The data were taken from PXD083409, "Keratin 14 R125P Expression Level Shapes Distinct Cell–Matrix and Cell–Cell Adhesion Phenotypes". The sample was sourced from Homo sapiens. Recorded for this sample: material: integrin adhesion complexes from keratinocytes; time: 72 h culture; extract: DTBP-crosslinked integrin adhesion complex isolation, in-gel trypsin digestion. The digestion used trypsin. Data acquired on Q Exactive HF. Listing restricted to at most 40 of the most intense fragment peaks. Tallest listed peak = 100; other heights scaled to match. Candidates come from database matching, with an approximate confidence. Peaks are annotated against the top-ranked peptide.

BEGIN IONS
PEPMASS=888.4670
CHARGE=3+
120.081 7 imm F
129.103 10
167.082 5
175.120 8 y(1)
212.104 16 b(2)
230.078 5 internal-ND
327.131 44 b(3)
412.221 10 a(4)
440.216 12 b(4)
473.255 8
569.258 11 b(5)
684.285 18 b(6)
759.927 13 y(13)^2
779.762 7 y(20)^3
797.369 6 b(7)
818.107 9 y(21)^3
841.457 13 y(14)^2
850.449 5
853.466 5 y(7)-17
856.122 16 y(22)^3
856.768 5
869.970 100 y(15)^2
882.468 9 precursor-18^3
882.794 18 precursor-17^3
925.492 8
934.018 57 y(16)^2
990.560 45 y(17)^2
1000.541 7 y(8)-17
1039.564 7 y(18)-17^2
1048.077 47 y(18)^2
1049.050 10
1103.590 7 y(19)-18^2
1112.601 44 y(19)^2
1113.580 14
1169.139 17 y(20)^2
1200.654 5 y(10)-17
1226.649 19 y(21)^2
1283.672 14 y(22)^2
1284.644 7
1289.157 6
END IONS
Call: PNDLEDLKGYTSLSLFLQRPNSR 0.99
PTMs: none | Error: +2.9 ppm | Explained intensity: 88% | Organism: Homo sapiens | Neutral mass: 2662.379 Da | Peptide ends: one end was not made by the enzyme | Residues the ladder does not order: T11-S22